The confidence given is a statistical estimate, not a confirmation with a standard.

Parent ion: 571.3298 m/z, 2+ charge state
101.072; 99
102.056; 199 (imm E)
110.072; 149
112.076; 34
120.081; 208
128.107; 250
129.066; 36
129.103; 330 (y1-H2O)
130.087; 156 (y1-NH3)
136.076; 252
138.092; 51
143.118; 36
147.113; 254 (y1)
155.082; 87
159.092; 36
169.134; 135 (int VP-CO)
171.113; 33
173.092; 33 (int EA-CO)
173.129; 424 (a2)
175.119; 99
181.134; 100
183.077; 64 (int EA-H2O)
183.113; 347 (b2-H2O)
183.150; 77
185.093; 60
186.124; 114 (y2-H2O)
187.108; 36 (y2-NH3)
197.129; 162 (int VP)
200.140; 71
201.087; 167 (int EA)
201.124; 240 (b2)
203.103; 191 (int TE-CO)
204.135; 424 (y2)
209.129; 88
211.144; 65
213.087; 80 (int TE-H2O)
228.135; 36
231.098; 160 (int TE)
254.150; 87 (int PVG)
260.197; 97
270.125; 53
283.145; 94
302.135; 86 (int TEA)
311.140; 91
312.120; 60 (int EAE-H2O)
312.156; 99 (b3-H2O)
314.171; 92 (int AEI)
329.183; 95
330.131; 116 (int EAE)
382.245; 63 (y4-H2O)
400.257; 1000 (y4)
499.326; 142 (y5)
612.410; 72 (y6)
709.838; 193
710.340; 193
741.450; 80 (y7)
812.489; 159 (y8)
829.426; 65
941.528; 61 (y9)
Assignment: VTEAEIVPVGK
Certainty: confident, 99%
Modifications: none
Molecular formula: C51H88N12O17
Explained intensity: 67%
Bond coverage: 8 of 10
Protein: Filamin B (FLNB, A0A5F5PVA4)
Precursor neutral mass: 1140.645 Da
Order not fixed by the main ion series: V1-T2, P8-V9

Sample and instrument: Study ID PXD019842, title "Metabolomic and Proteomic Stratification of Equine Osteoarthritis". Material from Equus caballus was analysed. Sample details: material: synovial fluid; extract: ProteoMiner depleted. The peptides come from proteins digested with trypsin. Data were collected on Q Exactive.